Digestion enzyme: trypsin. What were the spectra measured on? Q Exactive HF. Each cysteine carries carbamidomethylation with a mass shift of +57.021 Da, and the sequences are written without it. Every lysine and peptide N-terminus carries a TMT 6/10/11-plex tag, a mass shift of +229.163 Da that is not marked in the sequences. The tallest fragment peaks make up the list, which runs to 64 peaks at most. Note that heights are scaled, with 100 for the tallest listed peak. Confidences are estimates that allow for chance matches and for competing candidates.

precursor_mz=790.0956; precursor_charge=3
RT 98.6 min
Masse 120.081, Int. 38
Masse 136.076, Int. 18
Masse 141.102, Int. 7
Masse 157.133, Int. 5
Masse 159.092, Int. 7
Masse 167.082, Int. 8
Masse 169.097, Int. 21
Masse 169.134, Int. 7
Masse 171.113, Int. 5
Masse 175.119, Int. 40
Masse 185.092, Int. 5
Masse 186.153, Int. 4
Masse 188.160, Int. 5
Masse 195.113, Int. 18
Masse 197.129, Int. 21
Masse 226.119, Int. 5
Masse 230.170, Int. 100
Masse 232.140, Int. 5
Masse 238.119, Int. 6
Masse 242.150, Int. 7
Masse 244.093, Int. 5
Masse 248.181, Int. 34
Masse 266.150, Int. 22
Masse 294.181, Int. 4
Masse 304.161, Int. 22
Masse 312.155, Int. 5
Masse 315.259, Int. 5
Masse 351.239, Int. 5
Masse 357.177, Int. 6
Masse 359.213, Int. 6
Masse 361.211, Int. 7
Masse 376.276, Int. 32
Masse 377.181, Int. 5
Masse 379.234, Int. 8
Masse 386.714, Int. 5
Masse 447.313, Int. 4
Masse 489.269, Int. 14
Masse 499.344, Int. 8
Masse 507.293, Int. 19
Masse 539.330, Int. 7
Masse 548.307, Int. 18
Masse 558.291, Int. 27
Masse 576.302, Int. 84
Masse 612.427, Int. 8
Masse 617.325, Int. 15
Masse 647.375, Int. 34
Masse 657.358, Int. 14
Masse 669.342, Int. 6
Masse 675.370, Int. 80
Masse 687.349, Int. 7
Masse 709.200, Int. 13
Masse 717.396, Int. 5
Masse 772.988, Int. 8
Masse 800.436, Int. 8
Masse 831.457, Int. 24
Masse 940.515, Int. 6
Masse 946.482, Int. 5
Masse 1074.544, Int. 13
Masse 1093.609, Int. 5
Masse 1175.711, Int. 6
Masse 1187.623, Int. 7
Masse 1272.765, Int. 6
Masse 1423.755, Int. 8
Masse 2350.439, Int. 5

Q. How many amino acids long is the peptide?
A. A total of 20 residues.

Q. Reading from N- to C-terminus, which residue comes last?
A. Arginine [R].

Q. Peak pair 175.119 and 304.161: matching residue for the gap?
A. Measured gap 129.042 versus residue mass 129.043: a match to glutamate (E).

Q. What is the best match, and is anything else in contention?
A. MAGSVPPALQLQDLTALEER
Probability correct: 0.99

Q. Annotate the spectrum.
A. 175.12 [y1], 304.16 [y2], 617.33 [y5], 831.46 [y7], 946.48 [y8], 1074.54 [y9], 1187.62 [y10], 361.21 [b1], 489.27 [b3], 576.30 [b4], 675.37 [b5], 940.52 [b8], 558.29 [b4-H2O], 657.36 [b5-H2O], 548.31 [a4], 647.38 [a5], 266.15 [internal PPA], 294.18 [internal VPP], 357.18 [internal LQD], 379.23 [internal PPAL], 507.29 [internal PPALQ], 230.17 [tag ion]

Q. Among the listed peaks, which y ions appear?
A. y1, y2, y5, y7, y8, y9 and y10.